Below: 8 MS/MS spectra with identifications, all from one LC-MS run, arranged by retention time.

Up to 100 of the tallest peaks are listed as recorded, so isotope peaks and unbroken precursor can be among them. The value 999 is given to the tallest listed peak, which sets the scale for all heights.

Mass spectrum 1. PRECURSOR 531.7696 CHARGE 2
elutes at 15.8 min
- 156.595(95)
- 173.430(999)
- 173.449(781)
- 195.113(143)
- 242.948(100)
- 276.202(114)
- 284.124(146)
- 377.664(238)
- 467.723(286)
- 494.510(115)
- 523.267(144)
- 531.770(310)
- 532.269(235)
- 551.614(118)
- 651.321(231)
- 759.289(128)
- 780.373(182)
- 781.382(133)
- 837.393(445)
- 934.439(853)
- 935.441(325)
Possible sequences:
- KPGEFSGGQR: fairly confident
Calculated monoisotopic mass: 1061.5254 Da
Error: -0.7 ppm
Taxon: Clostridioides difficile
Observed mass: 1061.525 Da
Residues whose order the peaks leave open: F5-R10
Fragment ions: int PGE at 284.124; y_9^2 at 467.723; precursor^2 at 531.770; precursor^2+i at 532.269; y_6 at 651.321; y_7 at 780.373; y_7+i at 781.382; y_8 at 837.393; y_9 at 934.439; y_9+i at 935.441

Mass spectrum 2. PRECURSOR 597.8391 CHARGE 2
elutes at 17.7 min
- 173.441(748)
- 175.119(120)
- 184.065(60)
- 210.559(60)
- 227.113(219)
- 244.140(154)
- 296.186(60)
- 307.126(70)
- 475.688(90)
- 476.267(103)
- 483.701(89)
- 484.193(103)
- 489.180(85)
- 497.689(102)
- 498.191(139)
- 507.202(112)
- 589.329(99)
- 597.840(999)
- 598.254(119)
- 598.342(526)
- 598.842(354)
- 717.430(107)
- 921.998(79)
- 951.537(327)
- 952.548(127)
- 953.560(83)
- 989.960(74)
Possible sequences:
- SRPHITNTLR: fairly confident
Calculated monoisotopic mass: 1193.6629 Da
Error: +0.6 ppm
Taxon: Clostridioides difficile
Observed mass: 1193.664 Da
Residues whose order the peaks leave open: S1-R2, P3-H4, I5-L9
Fragment ions: y_1 at 175.119; b_2-NH3 at 227.113; b_2 at 244.140; y_8^2 at 476.267; precursor-NH3^2 at 589.329; precursor^2 at 597.840; precursor^2+i at 598.342; precursor^2+2i at 598.842; y_6 at 717.430; y_8 at 951.537; y_8+i at 952.548; y_8+2i at 953.560

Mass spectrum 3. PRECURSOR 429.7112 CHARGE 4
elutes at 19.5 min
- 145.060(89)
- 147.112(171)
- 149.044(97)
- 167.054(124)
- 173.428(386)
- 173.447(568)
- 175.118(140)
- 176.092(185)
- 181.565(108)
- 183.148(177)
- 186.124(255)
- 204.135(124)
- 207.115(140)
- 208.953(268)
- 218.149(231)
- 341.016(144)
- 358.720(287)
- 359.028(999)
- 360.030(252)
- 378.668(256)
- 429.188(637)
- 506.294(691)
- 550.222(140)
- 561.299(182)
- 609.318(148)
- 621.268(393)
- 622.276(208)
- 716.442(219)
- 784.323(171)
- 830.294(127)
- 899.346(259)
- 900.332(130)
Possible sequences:
- AYRDDYDTPISSGKK: fairly confident
Calculated monoisotopic mass: 1714.8162 Da
Error: -0.3 ppm
Taxon: Clostridioides difficile
Observed mass: 1714.816 Da
Residues whose order the peaks leave open: A1-D5, P9-I10, S11-K14
Fragment ions: y_1 at 147.112; a_2 at 207.115; y_7^2 at 358.720; y_5 at 506.294; b_5 at 621.268; b_5+i at 622.276; y_7 at 716.442; b_6 at 784.323; b_7 at 899.346

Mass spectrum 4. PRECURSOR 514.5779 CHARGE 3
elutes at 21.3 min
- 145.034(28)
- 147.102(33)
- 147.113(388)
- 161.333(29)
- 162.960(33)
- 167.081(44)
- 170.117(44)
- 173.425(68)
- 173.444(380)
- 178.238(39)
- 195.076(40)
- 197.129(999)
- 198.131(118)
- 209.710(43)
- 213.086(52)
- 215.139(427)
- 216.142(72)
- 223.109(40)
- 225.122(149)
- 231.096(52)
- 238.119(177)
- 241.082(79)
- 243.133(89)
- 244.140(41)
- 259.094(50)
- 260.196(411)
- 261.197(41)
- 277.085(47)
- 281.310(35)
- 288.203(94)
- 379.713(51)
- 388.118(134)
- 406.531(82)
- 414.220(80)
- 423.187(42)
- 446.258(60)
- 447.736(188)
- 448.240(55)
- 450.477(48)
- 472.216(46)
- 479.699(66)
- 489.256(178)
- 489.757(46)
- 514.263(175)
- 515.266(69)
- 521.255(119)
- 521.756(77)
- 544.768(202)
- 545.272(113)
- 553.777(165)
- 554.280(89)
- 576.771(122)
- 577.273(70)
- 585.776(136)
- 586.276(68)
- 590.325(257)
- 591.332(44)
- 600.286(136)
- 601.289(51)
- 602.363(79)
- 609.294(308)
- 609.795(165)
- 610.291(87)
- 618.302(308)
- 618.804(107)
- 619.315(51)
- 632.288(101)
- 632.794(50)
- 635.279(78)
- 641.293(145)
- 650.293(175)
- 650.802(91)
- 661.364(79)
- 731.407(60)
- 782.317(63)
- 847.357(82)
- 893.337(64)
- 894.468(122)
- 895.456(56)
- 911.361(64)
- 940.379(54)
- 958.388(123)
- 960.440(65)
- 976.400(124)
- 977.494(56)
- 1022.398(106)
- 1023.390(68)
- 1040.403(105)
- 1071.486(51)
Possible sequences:
- ELEEM[+15.9949]YERGEIK: confident
Calculated monoisotopic mass: 1540.7079 Da
Error: +2.6 ppm
Taxon: Clostridioides difficile
Observed mass: 1540.712 Da
Residues whose order the peaks leave open: E1-L2, G9-E10
Fragment ions: y_1 at 147.113; a_2 at 215.139; a_2+i at 216.142; b_2-H2O at 225.122; b_2 at 243.133; y_2 at 260.196; y_2+i at 261.197; y_4 at 446.258; y_7^2 at 447.736; y_7^2+i at 448.240; int ERGE at 472.216; y_8-CH4SO^2 at 489.256; y_8-CH4SO^2+i at 489.757; y_8^2 at 521.255; y_8^2+i at 521.756; y_9-CH4SO^2 at 553.777; y_9-CH4SO^2+i at 554.280; y_9-H2O^2 at 576.771; y_9-H2O^2+i at 577.273; y_9^2 at 585.776; y_9^2+i at 586.276; y_5 at 602.363; y_10-CH4SO^2 at 618.302; y_10-CH4SO^2+i at 618.804; y_10-H2O^2 at 641.293; y_10^2 at 650.293; y_6 at 731.407; y_7 at 894.468

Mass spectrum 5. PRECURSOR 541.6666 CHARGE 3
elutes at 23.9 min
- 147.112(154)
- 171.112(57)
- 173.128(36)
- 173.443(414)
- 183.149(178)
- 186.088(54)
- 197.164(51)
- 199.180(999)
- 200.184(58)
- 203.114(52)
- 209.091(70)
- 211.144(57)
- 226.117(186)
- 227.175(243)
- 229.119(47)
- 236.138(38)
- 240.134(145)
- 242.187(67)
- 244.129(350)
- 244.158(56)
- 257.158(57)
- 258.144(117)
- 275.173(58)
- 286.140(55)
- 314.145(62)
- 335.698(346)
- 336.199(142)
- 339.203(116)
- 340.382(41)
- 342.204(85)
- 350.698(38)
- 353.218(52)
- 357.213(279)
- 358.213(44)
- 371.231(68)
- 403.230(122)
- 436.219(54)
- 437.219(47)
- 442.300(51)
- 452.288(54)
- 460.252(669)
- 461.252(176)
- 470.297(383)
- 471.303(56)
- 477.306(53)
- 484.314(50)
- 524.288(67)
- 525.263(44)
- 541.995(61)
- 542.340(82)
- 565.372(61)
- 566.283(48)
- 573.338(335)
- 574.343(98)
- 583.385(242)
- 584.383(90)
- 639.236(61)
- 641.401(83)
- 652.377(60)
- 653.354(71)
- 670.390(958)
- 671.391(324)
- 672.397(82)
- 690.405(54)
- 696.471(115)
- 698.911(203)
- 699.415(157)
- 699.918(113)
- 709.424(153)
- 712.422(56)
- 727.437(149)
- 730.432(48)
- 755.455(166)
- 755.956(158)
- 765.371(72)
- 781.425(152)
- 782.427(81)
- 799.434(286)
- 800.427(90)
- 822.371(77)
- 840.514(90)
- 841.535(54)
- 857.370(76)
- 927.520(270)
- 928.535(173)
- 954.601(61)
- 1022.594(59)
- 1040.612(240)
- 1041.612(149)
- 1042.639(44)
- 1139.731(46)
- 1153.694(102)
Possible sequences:
- IIDKIIKEPLGGAQK: confident
Calculated monoisotopic mass: 1621.9767 Da
Error: +0.8 ppm
Taxon: Clostridioides difficile
Observed mass: 1621.978 Da
Residues whose order the peaks leave open: G12-A13
Fragment ions: y_1 at 147.112; int LG at 171.112; int PL-CO at 183.149; int GGA at 186.088; a_2 at 199.180; a_2+i at 200.184; int PL at 211.144; b_2 at 227.175; int ID at 229.119; int KI at 242.187; int DK at 244.129; y_2-NH3 at 258.144; y_2 at 275.173; int GGAQ at 314.145; y_7^2 at 335.698; y_7^2+i at 336.199; b_3 at 342.204; int IKE-H2O at 353.218; int IDK at 357.213; int IDK+i at 358.213; int IKE at 371.231; y_4 at 403.230; a_4 at 442.300; b_4-H2O at 452.288; y_5 at 460.252; y_5+i at 461.252; b_4 at 470.297; b_4+i at 471.303; b_8^2 at 477.306; int IIKE at 484.314; b_5-H2O at 565.372; y_6 at 573.338; y_6+i at 574.343; b_5 at 583.385; y_12^2 at 641.401; y_7-NH3 at 653.354; y_7 at 670.390; y_7+i at 671.391; y_7+2i at 672.397; y_13-NH3^2 at 690.405; b_6 at 696.471; y_13^2 at 698.911; y_13^2+i at 699.415; y_13^2+2i at 699.918; b_14-NH3^2 at 730.432; y_14^2 at 755.455; y_14^2+i at 755.956; y_8-H2O at 781.425; y_8-H2O+i at 782.427; y_8 at 799.434; y_9 at 927.520; y_10-H2O at 1022.594; y_10 at 1040.612; y_10+i at 1041.612; y_11 at 1153.694

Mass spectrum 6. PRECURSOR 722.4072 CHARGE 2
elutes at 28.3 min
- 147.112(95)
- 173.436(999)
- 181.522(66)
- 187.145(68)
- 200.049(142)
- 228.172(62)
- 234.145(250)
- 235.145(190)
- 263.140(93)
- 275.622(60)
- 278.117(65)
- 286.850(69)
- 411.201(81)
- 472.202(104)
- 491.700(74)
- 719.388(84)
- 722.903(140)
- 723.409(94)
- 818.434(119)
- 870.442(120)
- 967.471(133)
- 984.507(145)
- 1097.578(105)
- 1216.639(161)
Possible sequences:
- KVGDLIDENLISK: confident
Calculated monoisotopic mass: 1442.7981 Da
Error: +1.2 ppm
Taxon: Clostridioides difficile
Observed mass: 1442.800 Da
Residues whose order the peaks leave open: K1-V2, G3-I6, D7-E8
Fragment ions: y_1 at 147.112; b_2 at 228.172; y_2 at 234.145; int IDEN at 472.202; y_7 at 818.434; b_8 at 870.442; b_9-NH3 at 967.471; b_9 at 984.507; b_10 at 1097.578; y_11 at 1216.639

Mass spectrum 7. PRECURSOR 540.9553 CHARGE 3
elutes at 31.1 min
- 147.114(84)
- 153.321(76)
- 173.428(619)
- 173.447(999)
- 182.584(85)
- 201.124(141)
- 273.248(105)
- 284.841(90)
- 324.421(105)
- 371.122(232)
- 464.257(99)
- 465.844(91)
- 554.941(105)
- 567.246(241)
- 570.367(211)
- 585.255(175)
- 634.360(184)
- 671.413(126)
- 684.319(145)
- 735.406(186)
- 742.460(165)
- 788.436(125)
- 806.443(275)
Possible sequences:
- EGSDITVIATGIM[+15.9949]VAK: fairly confident
Calculated monoisotopic mass: 1619.8440 Da
Error: +0.0 ppm
Taxon: Clostridioides difficile
Observed mass: 1619.844 Da
Residues whose order the peaks leave open: E1-I8, G11-I12, M13-A15
Fragment ions: y_1 at 147.114; y_2-NH3 at 201.124; b_4-H2O at 371.122; y_4 at 464.257; b_6-H2O at 585.255; y_6 at 634.360; y_7-CH4SO at 671.413; b_7-H2O at 684.319; y_7 at 735.406; y_8-H2O at 788.436; y_8 at 806.443

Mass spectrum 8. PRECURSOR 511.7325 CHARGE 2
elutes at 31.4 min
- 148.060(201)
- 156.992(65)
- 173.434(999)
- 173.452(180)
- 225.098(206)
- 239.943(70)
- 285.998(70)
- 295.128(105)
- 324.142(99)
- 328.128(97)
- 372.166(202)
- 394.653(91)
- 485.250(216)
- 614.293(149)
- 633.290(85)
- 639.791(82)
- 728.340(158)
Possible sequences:
- HSFLENFE: confident
Calculated monoisotopic mass: 1021.4505 Da
Error: -0.1 ppm
Taxon: Clostridioides difficile
Observed mass: 1021.450 Da
Residues whose order the peaks leave open: H1-S2
Fragment ions: y_1 at 148.060; b_2 at 225.098; y_2 at 295.128; b_3 at 372.166; b_4 at 485.250; b_5 at 614.293; y_5-H2O at 633.290; b_6 at 728.340

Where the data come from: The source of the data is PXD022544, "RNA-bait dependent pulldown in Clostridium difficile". The sample is from Clostridioides difficile 630. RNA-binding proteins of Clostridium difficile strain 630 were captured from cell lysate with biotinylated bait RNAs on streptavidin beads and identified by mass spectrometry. The sample: strain: 630; material: cell lysate; extract: RNA-bait pull-down eluate (streptavidin beads). Digested with trypsin. Instrument: Orbitrap Fusion; fragmentation: HCD.